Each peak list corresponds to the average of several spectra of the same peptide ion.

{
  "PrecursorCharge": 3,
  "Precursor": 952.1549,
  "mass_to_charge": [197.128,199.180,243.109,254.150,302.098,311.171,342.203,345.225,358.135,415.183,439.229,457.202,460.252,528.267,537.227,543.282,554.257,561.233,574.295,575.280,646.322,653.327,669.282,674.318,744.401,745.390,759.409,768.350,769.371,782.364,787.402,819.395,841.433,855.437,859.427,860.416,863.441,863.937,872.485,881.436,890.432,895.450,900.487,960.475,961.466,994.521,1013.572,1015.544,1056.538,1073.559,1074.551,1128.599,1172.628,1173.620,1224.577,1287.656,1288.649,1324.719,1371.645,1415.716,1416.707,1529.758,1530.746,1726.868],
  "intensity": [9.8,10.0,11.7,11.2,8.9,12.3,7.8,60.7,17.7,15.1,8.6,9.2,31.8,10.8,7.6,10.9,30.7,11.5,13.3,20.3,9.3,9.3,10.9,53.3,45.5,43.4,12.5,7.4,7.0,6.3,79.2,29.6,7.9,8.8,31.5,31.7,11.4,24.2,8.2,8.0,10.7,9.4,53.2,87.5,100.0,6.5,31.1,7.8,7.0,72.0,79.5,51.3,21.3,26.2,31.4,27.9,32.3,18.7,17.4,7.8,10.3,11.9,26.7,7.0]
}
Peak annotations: y(3) at 345.225 | y(4) at 460.252 | y(5) at 574.295 | y(7) at 744.401 | y(8) at 859.427 | y(9) at 960.475 | y(10) at 1073.559 | y(11) at 1172.628 | y(12) at 1287.656 | y(13) at 1415.716 | y(14) at 1530.746 | y(16) at 1726.868 | y(16)++ at 863.937 | b(5) at 561.233 | b(6) at 674.318 | b(7) at 787.402 | b(8) at 900.487 | b(9) at 1013.572 | b(10) at 1128.599 | b(12) at 1324.719 | y(10)-NH3 at 1056.538 | a(6) at 646.322 | a(7) at 759.409 | a(8) at 872.485 | int. PV at 197.128 | int. DDA at 302.098 | int. ILD at 342.203 | int. DDAI at 415.183 | y(8) iso1 at 860.416 | y(9) iso1 at 961.466 | y(10) iso1 at 1074.551 | y(11) iso1 at 1173.620 | y(12) iso1 at 1288.649 | y(13) iso1 at 1416.707
Best candidate: MKDDAIIILDPVN[+0.9840]QDVITDGLNN[+0.9840]GIR, low, 50%; alternatively MKDDAIIILDPVNQDVITDGLN[+0.9840]N[+0.9840]GIR, low, 45%
The peaks do not settle the modification site.
Protein match: Aspartate-semialdehyde dehydrogenase (asd, P0A9Q9); Location: 103-128; Taxon: Escherichia coli

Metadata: Taxonomy: Escherichia coli. Fragmentation mode: HCD.